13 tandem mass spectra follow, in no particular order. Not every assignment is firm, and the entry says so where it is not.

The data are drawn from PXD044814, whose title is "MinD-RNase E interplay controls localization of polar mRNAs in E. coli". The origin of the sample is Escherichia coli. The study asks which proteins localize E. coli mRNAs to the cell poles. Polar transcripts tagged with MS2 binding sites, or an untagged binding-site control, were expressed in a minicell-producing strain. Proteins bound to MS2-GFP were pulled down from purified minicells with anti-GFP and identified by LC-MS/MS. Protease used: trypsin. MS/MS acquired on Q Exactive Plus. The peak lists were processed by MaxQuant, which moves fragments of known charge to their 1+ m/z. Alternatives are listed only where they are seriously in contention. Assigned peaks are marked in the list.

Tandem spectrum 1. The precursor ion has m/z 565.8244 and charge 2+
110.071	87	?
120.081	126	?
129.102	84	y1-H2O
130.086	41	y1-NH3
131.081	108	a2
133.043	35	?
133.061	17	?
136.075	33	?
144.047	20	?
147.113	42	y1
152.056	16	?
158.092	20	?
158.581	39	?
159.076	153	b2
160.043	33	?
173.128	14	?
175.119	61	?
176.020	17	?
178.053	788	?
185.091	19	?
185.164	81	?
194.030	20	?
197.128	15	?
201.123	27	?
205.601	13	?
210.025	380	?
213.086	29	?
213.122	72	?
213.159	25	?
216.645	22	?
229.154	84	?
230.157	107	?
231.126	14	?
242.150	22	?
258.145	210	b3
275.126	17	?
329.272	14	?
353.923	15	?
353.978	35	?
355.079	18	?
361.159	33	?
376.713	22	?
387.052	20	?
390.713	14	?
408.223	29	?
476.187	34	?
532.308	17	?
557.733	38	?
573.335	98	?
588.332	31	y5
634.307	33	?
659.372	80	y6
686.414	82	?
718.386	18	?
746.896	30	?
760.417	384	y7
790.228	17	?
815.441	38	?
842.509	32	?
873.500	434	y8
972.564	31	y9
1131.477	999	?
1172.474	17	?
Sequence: SAVLTAEQALK
Probability: 99%
Elemental formula: C49H87N13O17
Precursor mass error: -0.0 ppm
Protein: Medium/long-chain acyl-CoA thioesterase YigI (yigI, P0ADP2)
Order not fixed by the main ion series: S1-A2, E7-L10

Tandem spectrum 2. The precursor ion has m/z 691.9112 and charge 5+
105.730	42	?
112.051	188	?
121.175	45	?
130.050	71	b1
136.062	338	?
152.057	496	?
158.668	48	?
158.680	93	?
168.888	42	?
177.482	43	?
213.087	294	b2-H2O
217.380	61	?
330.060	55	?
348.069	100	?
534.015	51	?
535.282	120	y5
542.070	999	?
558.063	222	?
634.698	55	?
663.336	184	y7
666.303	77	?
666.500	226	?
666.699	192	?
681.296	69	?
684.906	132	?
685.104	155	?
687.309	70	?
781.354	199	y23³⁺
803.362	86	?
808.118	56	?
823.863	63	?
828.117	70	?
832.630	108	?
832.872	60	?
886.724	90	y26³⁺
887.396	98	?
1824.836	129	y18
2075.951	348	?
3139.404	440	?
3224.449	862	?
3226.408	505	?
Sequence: (ac)-STSDDIHNTTATGKC(cam)PFHQGGHDQSAGAGTTTR
Probability: 60%

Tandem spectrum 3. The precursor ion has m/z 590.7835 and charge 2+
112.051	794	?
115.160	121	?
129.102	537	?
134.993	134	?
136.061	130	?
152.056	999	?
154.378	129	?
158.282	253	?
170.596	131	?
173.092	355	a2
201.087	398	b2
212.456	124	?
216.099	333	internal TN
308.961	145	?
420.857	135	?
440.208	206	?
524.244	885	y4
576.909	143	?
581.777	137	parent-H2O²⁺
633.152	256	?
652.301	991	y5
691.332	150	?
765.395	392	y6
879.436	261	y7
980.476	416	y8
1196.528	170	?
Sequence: AETNIQYEGR
Probability: 99%
Elemental formula: C49H77N15O19
Precursor mass error: +0.4 ppm
Protein: D-amino acid dehydrogenase (dadA, P0A6J7)
Order not fixed by the main ion series: A1-E2, Y7-R10

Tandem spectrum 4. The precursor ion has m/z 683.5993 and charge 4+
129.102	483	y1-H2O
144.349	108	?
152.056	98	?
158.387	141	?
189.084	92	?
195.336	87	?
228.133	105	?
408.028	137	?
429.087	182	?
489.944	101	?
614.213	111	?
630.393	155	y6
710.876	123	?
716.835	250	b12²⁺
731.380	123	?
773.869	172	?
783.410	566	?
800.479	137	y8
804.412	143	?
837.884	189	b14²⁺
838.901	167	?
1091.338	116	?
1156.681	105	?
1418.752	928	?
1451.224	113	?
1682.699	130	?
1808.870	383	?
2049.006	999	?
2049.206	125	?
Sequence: NKELM(ox)DNMRNVALEEQAVEAVLAK
Probability: 35%
Competing matches: NKELMDNM(ox)RNVALEEQAVEAVLAK [25%]

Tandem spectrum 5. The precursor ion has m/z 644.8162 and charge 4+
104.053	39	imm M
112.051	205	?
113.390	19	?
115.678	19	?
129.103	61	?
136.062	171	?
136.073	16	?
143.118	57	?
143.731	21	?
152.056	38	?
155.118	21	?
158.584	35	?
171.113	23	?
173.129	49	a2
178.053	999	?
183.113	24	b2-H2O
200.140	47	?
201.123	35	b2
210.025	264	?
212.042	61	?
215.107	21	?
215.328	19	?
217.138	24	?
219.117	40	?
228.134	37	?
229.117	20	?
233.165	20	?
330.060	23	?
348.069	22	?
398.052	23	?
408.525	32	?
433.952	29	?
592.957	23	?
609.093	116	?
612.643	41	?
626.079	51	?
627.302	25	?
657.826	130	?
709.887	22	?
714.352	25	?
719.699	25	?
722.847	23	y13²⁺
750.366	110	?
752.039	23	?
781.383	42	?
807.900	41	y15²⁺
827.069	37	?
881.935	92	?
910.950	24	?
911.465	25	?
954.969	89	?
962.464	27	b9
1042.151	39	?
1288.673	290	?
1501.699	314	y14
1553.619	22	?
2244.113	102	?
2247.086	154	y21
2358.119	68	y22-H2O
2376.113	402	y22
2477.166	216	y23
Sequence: VTEGENGKFIGMGEIDDEGRVAPR
Probability: 90%
Elemental formula: C108H174N32O39S
Precursor mass error: +0.8 ppm
Protein: tRNA pseudouridine synthase B (truB, P60342)
Order not fixed by the main ion series: G4-F9, M12-R24

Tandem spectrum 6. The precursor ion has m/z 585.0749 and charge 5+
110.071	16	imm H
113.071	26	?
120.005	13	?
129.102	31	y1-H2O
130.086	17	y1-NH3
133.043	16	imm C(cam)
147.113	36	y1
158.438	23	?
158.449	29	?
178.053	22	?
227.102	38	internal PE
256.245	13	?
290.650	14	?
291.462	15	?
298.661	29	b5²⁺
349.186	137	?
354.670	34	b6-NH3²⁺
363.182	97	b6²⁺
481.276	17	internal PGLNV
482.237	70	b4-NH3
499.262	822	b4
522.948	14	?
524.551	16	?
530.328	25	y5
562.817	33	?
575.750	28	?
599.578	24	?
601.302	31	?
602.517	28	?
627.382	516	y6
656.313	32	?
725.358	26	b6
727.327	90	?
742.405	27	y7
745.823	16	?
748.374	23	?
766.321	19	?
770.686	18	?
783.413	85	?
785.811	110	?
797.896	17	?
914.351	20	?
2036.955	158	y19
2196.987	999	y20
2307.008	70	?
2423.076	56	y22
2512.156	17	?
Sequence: LRDNPEC(cam)ADQEHQAKSNDADPGLNVK
Probability: 90%
Elemental formula: C118H189N39O46S
Precursor mass error: +0.4 ppm
Protein: Phosphoribosylformylglycinamidine synthase (purL, Q8XA46)
Order not fixed by the main ion series: L1-N4, A8-A19, G22-V25

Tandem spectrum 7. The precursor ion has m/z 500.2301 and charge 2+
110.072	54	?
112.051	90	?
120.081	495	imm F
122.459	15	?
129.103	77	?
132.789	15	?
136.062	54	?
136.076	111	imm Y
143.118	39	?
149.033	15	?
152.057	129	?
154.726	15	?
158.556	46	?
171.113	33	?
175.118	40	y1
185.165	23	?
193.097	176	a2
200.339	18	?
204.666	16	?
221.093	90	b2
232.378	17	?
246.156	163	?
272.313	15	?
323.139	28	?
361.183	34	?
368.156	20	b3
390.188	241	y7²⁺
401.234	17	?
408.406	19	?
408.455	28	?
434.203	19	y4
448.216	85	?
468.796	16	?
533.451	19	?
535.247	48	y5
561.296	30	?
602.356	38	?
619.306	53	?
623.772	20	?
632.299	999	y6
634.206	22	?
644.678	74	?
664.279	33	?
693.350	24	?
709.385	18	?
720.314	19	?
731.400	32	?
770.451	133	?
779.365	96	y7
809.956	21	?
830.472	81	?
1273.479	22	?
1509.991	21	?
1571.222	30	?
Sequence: GYFPTDGSR
Probability: 99%
Elemental formula: C44H62N12O15
Precursor mass error: -0.1 ppm
Protein: Outer membrane protein assembly factor BamA (bamA, P0A942)
Order not fixed by the main ion series: G1-Y2, D6-S8

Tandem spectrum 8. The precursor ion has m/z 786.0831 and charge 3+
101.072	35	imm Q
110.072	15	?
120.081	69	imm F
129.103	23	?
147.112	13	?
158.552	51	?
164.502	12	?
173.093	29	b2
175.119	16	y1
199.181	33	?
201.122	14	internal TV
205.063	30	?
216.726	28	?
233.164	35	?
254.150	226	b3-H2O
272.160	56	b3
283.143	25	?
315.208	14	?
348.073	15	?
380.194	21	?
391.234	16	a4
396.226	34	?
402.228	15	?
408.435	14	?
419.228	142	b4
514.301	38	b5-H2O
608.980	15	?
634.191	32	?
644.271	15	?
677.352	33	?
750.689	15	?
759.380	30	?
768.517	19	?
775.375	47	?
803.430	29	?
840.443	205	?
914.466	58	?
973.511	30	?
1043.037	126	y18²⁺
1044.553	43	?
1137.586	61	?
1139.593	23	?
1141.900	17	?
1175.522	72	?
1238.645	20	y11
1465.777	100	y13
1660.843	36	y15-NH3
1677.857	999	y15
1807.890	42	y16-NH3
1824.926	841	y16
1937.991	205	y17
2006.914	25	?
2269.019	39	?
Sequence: ATVFIFPDLNTGNTTYKAVQR
Probability: 90%
Elemental formula: C107H166N28O32
Precursor mass error: +2.2 ppm
Protein: Phosphate acetyltransferase (pta, P0A9M8)
Order not fixed by the main ion series: A1-T2, P7-D8, L9-N10, T11-Q20

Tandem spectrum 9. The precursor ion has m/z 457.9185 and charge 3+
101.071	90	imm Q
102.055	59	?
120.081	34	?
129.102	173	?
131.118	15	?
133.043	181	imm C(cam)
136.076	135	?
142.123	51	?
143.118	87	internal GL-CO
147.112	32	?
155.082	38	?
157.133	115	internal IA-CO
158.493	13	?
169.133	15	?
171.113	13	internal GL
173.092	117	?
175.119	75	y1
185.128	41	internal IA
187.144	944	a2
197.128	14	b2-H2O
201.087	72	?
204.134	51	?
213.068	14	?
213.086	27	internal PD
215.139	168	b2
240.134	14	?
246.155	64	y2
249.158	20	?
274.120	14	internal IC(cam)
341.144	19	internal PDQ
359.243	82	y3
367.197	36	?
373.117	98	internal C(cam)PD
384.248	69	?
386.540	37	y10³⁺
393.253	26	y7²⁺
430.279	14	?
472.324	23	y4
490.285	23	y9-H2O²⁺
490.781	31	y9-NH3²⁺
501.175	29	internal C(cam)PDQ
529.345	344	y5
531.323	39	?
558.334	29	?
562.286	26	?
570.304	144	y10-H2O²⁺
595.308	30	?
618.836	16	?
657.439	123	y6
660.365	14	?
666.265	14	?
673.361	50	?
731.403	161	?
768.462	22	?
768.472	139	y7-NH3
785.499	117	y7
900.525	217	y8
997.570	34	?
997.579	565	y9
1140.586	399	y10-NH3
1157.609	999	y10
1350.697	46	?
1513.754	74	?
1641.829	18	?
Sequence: TIC(cam)PDQKGLIAR
Probability: 99%
Elemental formula: C58H102N18O18S
Precursor mass error: -0.3 ppm
Protein: Formyltetrahydrofolate deformylase (purU, P37051)
Order not fixed by the main ion series: T1-I2

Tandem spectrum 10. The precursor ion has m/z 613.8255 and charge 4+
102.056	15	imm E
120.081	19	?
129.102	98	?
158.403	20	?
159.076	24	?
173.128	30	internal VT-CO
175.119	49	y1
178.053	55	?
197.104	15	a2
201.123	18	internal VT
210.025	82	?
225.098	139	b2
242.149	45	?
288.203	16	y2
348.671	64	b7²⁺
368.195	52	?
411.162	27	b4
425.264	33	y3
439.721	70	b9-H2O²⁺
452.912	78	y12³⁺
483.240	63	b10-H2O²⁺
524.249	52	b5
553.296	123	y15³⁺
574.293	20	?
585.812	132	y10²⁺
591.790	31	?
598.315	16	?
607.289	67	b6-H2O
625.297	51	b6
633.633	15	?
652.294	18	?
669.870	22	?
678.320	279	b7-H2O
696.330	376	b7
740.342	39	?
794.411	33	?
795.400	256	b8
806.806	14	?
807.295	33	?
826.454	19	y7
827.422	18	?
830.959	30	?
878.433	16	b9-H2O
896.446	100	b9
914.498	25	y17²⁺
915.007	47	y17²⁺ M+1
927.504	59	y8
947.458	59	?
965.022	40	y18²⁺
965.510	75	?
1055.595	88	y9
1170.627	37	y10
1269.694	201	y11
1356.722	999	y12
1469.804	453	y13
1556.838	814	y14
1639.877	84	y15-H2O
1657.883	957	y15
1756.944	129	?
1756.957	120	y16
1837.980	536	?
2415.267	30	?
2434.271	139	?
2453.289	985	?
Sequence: SHDALTAVTSLSVDKTSGEKHLR
Probability: 98%
Elemental formula: C103H174N32O37
Precursor mass error: +0.5 ppm
Protein: Large ribosomal subunit protein bL32 (rpmF, P0A7N5)
Order not fixed by the main ion series: S1-H2, D3-A4, S17-K20

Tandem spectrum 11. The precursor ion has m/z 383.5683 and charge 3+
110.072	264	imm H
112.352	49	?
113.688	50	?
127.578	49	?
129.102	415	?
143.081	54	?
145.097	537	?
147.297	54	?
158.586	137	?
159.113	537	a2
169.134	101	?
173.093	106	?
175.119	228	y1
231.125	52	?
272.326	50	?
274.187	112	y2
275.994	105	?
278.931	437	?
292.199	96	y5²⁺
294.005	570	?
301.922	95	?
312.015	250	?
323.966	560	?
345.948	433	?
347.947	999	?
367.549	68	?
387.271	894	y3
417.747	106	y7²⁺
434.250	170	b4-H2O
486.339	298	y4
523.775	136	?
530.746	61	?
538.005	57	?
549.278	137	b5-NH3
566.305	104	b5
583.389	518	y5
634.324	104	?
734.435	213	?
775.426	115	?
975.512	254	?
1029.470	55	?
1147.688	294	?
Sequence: SVKHNPVLVR
Probability: 99%
Elemental formula: C51H89N17O13
Precursor mass error: +0.4 ppm
Protein: Respiratory nitrate reductase 2 alpha chain (narZ, P19319)
Order not fixed by the main ion series: S1-K3, H4-N5

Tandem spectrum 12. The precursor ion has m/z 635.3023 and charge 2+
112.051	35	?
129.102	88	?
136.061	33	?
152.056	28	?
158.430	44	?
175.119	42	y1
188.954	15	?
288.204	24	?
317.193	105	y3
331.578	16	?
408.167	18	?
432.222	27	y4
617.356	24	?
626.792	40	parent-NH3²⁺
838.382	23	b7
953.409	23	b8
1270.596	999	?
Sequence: FSQGRFDDAAR
Probability: 90%
Elemental formula: C54H80N18O18
Precursor mass error: +0.2 ppm
Protein: Malate synthase A (aceB, P08997)
Order not fixed by the main ion series: F1-D7

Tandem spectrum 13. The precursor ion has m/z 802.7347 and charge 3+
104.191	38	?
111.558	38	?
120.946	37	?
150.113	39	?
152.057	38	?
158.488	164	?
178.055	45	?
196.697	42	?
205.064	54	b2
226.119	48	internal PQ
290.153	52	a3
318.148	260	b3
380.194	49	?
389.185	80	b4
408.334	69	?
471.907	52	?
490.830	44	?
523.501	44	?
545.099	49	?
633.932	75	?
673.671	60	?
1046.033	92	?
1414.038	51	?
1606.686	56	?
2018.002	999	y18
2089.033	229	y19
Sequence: M(ox)GIAPQQMLFVGDSRNDIQAAK
Probability: 60%